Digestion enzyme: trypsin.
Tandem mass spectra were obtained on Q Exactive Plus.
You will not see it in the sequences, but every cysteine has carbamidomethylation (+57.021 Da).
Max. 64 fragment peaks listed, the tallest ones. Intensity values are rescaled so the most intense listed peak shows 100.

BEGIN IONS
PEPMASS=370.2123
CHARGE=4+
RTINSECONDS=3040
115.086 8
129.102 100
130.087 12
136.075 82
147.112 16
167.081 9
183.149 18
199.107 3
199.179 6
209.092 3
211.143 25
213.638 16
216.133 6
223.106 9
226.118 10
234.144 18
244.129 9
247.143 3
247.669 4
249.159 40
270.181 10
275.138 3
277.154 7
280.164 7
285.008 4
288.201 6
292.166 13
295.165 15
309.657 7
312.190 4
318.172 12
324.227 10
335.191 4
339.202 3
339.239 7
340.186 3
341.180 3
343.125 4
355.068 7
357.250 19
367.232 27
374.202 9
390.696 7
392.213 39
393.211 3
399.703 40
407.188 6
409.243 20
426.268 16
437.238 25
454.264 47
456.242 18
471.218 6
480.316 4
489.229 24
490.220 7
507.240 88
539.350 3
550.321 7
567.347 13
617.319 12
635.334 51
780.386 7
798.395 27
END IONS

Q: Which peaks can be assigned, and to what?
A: y1 +K 147.112; y2 +S 234.144; y3 +T 335.191; y4 +G 392.213; y5 +N(+0.98) 507.240; y6 +K 635.334; y6^2+ 318.172; y7 +Y 798.395; y7^2+ 399.703; y8^2+ +I 456.242; b2 +DK 244.129; b3 +P 341.180; b4 +L 454.264; b5 +I 567.347; y1-H2O 129.102; y1-NH3 130.087; y4-H2O 374.202; y5-H2O 489.229; y6-H2O 617.319; y6-NH3^2+ 309.657; y7-H2O 780.386; y7-H2O^2+ 390.696; b2-H2O 226.118; b4-NH3 437.238; b5-NH3 550.321; a2 216.133; a4 426.268; a5 539.350; internal-PL-CO 183.149; internal-PL 211.143; internal-IY-CO 249.159; internal-IY 277.154; internal-YK 292.166; internal-PLI 324.227; internal-KPL 339.239; imm. Y 136.075

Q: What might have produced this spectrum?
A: DKPLIIYKN(+0.98)GTSK
Match confidence: near certain, 99%

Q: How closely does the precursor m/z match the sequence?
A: Compared with the calculated m/z (370.2120), the error amounts to +0.9 ppm.

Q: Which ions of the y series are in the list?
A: y1, y2, y3, y4, y5, y6, y7 and y8.